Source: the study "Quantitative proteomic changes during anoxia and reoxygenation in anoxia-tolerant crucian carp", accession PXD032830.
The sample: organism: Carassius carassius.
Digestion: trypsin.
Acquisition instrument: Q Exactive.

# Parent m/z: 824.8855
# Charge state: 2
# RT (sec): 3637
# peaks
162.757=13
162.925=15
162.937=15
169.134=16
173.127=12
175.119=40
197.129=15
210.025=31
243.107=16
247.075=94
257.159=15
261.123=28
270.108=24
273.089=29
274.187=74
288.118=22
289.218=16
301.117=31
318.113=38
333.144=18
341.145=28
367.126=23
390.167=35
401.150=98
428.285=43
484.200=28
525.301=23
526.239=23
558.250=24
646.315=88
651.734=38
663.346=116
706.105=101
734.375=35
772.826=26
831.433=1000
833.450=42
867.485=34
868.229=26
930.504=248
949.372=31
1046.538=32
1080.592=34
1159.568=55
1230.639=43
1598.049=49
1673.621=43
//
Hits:
1. MDATANDVPAPYEVR, probability 99%
Modified residues: none
Formula: C70H109N19O25S
Precursor error: +0.1 ppm
Share of listed intensity explained: 70%
Backbone bonds with an ion: 8 of 14
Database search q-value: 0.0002
Measured neutral mass: 1647.756 Da
Marked peaks: 169.134 internal VP-CO; 175.119 y1; 197.129 internal VP; 247.075 b2; 257.159 y2-NH3; 261.123 internal PY; 270.108 internal DAT-H2O; 274.187 y2; 288.118 internal DAT; 301.117 internal AND; 318.113 b3; 390.167 internal PYE; 401.150 b4-H2O; 646.315 y5-NH3; 663.346 y5; 831.433 y7; 930.504 y8; 1159.568 y10